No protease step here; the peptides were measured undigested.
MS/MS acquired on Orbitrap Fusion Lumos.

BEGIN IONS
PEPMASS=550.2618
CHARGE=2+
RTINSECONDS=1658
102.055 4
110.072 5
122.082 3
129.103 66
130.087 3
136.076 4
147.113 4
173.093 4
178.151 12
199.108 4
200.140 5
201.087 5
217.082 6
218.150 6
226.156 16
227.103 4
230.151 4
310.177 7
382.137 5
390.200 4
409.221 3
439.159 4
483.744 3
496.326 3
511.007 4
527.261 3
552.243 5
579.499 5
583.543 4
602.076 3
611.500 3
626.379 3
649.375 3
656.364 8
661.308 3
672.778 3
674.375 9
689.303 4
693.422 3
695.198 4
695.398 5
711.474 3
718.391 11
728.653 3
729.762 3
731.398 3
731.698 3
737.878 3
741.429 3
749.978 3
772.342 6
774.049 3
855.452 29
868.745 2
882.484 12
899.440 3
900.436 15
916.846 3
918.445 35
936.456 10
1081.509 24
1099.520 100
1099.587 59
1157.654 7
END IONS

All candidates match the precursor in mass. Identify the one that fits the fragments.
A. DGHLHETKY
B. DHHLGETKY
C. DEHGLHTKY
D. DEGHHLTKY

C
Counting the matched b and y ions gives 3 for A, 3 for B, 8 for C and 5 for D.

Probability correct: 99%
Assigned peaks:
m/z 102.06: imm E
m/z 110.07: imm H
m/z 136.08: imm Y
m/z 217.08: a2+
m/z 310.18: y2+
m/z 382.14: b3+
m/z 409.22: int GLHT
m/z 439.16: b4+
m/z 483.74: y8-H2O++
m/z 552.24: b5+
m/z 661.31: a6+
m/z 689.30: b6+
m/z 718.39: y6+
m/z 772.34: b7-H2O+
m/z 855.45: y7+
m/z 900.44: b8-H2O+
m/z 918.45: b8+
m/z 1099.52: parent+